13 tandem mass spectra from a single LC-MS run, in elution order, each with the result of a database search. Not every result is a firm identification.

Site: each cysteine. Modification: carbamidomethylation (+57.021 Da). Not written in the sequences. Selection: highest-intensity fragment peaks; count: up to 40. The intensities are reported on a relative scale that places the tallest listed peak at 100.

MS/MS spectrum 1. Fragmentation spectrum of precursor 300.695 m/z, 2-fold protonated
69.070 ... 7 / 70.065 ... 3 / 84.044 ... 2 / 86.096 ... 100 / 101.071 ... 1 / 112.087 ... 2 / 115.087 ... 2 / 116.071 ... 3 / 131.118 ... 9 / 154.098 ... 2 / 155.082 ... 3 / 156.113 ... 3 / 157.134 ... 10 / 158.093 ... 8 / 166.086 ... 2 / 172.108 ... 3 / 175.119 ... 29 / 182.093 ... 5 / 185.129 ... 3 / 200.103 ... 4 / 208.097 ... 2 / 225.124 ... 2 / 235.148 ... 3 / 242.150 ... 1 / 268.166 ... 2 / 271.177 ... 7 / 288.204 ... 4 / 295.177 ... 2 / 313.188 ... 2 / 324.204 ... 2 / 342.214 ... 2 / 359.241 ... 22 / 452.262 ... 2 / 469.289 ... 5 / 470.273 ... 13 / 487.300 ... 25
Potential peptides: unidentified
Precursor neutral mass: 599.375 Da

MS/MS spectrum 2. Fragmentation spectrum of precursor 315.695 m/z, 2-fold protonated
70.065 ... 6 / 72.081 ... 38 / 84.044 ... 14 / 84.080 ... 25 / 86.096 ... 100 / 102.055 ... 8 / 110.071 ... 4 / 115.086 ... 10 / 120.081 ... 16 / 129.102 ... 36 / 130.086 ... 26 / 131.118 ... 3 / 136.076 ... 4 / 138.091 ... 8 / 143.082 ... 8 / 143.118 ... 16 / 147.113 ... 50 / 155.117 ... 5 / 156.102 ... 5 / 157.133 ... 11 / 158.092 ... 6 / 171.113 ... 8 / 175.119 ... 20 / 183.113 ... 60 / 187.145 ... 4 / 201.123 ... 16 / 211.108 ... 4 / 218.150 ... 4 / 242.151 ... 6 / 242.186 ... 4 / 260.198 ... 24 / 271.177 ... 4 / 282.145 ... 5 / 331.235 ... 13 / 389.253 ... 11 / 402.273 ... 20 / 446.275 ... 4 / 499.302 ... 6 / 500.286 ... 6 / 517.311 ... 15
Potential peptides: unassigned
Precursor neutral mass: 629.375 Da

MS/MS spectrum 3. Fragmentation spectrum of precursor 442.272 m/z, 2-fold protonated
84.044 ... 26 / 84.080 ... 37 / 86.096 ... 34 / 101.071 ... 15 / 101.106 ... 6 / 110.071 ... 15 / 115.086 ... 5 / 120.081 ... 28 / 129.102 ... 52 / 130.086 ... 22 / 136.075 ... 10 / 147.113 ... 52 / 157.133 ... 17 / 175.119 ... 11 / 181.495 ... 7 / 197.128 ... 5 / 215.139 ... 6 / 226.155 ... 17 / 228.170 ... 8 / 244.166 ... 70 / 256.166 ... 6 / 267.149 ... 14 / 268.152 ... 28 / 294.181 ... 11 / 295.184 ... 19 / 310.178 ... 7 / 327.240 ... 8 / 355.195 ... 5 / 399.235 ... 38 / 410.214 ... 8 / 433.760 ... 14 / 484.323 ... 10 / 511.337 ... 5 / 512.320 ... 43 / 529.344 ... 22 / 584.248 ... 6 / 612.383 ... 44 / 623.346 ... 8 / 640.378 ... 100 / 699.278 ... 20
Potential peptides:
- KAVAAAQPK: 60%
Precursor neutral mass: 882.529 Da
Matched peaks: 640.38 = b7 | 244.17 = y2 | 129.10 = y1-H2O | 147.11 = y1 | 612.38 = a7 | 512.32 = b6 | 84.08 = imm K-NH3 | 84.04 = imm Q-NH3 | 130.09 = y1-NH3 | 226.16 = y2-H2O | 101.07 = imm Q | 433.76 = parent-NH3^2 | 484.32 = a6 | 623.35 = b7-NH3 | 101.11 = a1 | 355.20 = y3-NH3

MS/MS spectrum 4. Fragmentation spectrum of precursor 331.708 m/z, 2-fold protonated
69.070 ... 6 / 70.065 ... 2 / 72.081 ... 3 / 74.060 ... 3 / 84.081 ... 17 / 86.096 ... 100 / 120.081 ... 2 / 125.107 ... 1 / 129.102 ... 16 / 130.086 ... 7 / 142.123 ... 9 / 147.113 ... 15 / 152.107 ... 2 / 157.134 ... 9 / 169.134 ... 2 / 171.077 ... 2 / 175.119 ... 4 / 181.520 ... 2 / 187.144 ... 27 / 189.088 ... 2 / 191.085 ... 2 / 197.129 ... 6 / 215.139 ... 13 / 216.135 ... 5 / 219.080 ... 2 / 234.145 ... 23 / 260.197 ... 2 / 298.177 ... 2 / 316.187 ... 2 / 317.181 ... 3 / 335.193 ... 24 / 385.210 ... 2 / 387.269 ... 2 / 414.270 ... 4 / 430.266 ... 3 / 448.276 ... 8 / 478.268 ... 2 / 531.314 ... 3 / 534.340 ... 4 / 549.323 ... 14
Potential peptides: no confident match
Precursor neutral mass: 661.401 Da

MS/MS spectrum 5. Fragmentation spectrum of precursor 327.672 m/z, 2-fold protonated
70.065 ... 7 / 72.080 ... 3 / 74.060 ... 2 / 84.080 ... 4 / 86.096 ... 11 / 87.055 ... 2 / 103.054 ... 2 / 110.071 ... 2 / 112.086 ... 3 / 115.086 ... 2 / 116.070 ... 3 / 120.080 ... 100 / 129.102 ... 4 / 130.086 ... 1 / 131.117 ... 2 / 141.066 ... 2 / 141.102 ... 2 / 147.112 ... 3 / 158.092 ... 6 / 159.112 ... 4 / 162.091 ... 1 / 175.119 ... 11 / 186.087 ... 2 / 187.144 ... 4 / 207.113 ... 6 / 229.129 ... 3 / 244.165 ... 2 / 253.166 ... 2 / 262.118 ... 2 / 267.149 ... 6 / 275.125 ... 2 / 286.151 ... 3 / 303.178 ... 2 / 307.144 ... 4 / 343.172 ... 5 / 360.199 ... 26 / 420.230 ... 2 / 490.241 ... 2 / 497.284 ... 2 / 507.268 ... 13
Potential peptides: not identified
Precursor neutral mass: 653.329 Da

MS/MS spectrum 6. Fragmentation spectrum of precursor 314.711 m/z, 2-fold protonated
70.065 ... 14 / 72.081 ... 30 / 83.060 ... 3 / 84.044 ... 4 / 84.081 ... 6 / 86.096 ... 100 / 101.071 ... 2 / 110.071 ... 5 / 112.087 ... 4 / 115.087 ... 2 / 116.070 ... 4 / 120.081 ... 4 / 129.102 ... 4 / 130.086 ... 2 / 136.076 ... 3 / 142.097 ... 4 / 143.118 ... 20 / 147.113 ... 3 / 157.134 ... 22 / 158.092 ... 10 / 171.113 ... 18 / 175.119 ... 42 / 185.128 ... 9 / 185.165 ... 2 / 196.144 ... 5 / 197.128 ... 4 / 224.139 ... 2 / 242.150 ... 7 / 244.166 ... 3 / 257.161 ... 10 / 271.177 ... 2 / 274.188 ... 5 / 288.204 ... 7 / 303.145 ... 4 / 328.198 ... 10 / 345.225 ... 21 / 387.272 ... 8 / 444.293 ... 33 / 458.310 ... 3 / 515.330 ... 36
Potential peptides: no reliable match
Precursor neutral mass: 627.407 Da

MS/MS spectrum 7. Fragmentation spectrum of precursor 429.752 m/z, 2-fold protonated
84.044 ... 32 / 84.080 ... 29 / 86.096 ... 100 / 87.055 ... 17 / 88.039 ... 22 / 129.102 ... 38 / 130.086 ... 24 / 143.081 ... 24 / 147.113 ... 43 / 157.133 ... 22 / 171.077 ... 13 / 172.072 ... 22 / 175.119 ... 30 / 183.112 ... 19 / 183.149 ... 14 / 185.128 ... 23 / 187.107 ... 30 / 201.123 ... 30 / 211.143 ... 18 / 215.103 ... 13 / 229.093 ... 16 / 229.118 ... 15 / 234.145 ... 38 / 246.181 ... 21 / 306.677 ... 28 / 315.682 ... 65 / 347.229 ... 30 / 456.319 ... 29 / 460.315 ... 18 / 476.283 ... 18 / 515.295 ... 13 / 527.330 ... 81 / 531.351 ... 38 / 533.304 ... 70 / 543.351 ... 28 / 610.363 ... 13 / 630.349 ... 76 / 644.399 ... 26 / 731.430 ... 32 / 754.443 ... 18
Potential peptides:
- VDTVVTPK: 50%
Precursor neutral mass: 857.489 Da
Matched peaks: 147.11 = y1 | 129.10 = y1-H2O | 187.11 = a2 | 84.08 = imm K-NH3 | 543.35 = y5 | 644.40 = y6 | 130.09 = y1-NH3 | 88.04 = imm D | 215.10 = b2

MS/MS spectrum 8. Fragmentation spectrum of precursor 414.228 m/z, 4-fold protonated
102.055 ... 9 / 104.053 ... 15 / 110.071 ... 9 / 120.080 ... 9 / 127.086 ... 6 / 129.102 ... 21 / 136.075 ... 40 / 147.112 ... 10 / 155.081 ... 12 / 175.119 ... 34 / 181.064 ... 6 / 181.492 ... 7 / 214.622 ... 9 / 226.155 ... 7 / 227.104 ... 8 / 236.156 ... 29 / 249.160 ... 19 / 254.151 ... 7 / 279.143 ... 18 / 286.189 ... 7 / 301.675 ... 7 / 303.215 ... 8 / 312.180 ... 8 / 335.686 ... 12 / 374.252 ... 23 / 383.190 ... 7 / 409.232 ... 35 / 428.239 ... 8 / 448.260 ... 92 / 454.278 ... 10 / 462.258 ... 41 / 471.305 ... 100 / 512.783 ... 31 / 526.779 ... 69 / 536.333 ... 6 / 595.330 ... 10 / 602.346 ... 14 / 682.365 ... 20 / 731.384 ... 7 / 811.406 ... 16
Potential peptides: no confident match
Precursor neutral mass: 1652.883 Da

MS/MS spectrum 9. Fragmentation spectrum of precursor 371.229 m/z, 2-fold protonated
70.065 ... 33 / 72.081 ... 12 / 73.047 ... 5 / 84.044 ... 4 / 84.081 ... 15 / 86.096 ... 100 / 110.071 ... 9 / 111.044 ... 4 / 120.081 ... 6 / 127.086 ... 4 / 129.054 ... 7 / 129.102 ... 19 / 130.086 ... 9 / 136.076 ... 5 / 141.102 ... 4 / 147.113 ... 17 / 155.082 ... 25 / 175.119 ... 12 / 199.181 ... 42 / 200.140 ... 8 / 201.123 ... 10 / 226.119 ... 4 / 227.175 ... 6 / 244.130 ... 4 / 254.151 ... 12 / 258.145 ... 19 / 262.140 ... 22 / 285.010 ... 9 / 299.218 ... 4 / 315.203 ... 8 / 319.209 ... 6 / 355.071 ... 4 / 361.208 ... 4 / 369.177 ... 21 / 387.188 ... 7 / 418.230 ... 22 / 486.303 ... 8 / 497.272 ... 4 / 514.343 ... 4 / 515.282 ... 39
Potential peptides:
- LLPGVDK: 90%
Matched intensity: 77% | Species: Toxoplasma gondii | Precursor neutral mass: 740.443 Da
Matched peaks: 86.10 = imm L/I | 199.18 = a2 | 515.28 = y5 | 70.07 = imm P | 155.08 = internal-PG | 418.23 = y4 | 262.14 = y2 | 369.18 = internal-PGVD | 258.15 = y5^2 | 129.10 = y1-H2O | 147.11 = y1 | 84.08 = imm K-NH3 | 254.15 = internal-PGV | 72.08 = imm V | 130.09 = y1-NH3 | 227.18 = b2 | 497.27 = y5-H2O | 361.21 = y3 | 127.09 = internal-PG-CO | 244.13 = y2-H2O

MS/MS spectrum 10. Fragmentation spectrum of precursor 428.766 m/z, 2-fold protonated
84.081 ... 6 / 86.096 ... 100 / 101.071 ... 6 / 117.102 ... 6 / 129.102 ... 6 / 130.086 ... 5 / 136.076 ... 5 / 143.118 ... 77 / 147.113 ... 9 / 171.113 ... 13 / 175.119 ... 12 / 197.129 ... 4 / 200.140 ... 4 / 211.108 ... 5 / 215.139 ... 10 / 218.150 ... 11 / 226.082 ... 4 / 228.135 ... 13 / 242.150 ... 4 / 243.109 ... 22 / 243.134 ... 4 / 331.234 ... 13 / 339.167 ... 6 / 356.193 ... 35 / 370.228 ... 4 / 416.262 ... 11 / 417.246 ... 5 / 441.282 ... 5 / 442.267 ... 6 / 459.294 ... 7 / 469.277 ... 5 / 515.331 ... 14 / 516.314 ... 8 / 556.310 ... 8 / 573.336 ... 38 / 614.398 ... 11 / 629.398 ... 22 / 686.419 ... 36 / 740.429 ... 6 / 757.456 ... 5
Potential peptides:
- GLINQLAK: 98%
Matched intensity: 73% | Species: Toxoplasma gondii | Precursor neutral mass: 855.517 Da
Matched peaks: 86.10 = imm L/I | 143.12 = a2 | 573.34 = y5 | 686.42 = y6 | 356.19 = internal-INQ | 243.11 = internal-NQ | 171.11 = b2 | 331.23 = y3 | 218.15 = y2 | 147.11 = y1 | 556.31 = y5-NH3 | 459.29 = y4 | 84.08 = imm K-NH3 | 129.10 = y1-H2O | 101.07 = imm Q | 442.27 = y4-NH3 | 441.28 = y4-H2O | 130.09 = y1-NH3 | 469.28 = internal-LINQ | 200.14 = y2-H2O | 242.15 = internal-QL
Another precursor seems to contribute: VQLVLER (2+, m/z 428.77): 175.12 = y1 | 228.14 = b2 | 417.25 = y3 | 516.31 = y4 | 629.40 = y5 | 757.46 = y6

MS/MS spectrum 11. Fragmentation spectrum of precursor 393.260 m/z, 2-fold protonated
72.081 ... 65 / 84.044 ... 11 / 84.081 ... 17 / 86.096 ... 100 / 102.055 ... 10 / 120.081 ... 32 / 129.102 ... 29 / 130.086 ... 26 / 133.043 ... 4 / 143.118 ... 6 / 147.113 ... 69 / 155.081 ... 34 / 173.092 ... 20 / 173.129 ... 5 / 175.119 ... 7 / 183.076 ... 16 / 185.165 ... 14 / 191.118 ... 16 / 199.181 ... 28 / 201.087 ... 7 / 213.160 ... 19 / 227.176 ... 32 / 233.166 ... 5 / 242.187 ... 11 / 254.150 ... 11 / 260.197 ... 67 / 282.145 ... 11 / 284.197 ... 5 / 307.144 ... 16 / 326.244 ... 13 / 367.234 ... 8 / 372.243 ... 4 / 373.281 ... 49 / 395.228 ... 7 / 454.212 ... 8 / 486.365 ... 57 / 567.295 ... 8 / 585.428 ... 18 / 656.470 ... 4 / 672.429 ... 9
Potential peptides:
- EALVLLK: 40%
- EGLLLLK: 40%
- EAVLLLK: 5%
Precursor neutral mass: 784.505 Da
Matched peaks (best match): 86.10 = imm L/I | 147.11 = y1 | 260.20 = y2 | 72.08 = imm V | 373.28 = y3 | 227.18 = internal-LL | 129.10 = y1-H2O | 199.18 = internal-LL-CO | 130.09 = y1-NH3 | 173.09 = a2 | 213.16 = internal-LV | 585.43 = y5 | 84.08 = imm K-NH3 | 183.08 = b2-H2O | 185.17 = internal-LV-CO | 326.24 = internal-LVL | 84.04 = imm E-H2O | 242.19 = y2-H2O | 102.06 = a1 | 395.23 = b4-H2O | 201.09 = b2 | 284.20 = internal-ALV | 656.47 = y6

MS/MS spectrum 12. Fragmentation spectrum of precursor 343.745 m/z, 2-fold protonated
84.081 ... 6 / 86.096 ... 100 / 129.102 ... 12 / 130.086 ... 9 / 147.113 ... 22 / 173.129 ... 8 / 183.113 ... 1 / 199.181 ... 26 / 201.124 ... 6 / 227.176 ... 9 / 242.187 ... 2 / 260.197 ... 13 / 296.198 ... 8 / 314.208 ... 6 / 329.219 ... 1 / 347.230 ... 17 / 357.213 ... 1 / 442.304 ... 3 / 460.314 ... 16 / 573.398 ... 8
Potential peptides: none found
Precursor neutral mass: 685.475 Da

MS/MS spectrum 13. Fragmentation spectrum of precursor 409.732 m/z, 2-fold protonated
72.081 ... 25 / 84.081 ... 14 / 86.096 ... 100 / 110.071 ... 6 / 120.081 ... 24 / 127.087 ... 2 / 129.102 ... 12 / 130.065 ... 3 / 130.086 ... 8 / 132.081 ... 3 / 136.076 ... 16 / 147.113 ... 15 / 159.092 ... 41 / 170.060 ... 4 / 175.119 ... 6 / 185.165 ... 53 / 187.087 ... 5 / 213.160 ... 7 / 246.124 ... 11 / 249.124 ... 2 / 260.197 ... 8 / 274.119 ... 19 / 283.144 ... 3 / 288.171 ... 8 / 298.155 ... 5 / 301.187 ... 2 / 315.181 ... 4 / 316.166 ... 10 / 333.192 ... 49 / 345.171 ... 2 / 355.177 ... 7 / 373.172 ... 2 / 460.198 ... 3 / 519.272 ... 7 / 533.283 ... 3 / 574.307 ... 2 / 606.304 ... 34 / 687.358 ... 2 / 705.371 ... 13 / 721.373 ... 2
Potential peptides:
- LVSAWSR: 45%
Precursor neutral mass: 817.449 Da
Matched peaks: 86.10 = imm L/I | 185.17 = a2 | 159.09 = imm W | 606.30 = y5 | 72.08 = imm V | 274.12 = internal-WS | 705.37 = y6 | 246.12 = internal-WS-CO | 213.16 = b2 | 519.27 = y4 | 175.12 = y1 | 687.36 = y6-H2O

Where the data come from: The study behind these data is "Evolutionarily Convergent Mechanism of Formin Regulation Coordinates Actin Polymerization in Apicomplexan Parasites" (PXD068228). Species: Toxoplasma gondii ME49. Sample details: strain: ME49; extract: in-gel tryptic digest. Protease for the digest: trypsin. Instrument of acquisition: Orbitrap Eclipse.